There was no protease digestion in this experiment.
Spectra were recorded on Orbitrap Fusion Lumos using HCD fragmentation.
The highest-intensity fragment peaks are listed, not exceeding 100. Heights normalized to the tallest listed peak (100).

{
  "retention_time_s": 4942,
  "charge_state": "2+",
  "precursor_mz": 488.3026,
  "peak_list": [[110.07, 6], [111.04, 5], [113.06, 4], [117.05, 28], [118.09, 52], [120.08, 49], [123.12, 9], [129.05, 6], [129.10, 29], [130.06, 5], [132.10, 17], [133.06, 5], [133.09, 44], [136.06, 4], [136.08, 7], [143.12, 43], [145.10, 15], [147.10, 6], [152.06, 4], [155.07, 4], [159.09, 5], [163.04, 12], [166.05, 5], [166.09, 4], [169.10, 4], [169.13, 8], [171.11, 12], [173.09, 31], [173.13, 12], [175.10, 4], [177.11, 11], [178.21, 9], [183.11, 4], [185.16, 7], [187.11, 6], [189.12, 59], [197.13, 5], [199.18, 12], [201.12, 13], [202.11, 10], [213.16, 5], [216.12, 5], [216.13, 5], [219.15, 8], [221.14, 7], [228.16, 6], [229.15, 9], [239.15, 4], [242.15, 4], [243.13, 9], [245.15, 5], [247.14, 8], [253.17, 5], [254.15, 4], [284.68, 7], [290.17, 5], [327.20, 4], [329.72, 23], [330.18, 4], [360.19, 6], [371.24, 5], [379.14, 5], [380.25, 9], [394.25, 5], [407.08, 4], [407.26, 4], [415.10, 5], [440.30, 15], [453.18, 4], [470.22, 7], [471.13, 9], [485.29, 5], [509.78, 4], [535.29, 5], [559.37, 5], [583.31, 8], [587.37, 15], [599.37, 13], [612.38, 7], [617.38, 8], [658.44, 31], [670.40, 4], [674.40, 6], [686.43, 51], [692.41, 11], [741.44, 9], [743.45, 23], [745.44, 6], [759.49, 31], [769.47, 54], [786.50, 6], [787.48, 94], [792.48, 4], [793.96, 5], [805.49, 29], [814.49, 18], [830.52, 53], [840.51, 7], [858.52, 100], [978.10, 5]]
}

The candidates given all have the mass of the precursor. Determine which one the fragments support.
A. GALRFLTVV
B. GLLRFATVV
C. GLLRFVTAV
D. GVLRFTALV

C, i.e. GLLRFVTAV.

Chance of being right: 0.99
Assigned peaks:
y1 118.09
imm(F) 120.08
a2 143.12
internal TA-CO 145.10
b2 171.11
internal TA 173.09
internal VT-CO 173.13
internal VT-H2O 183.11
y2 189.12
internal VT 201.12
internal FV-CO 219.15
internal FV 247.14
y3 290.17
b7^2 394.25
b4 440.30
a5 559.37
b5 587.37
a6 658.44
y6-H2O 674.40
b6 686.43
y6 692.41
a7 759.49
b7-H2O 769.47
b7 787.48
y7 805.49
a8 830.52
b8-H2O 840.51
b8 858.52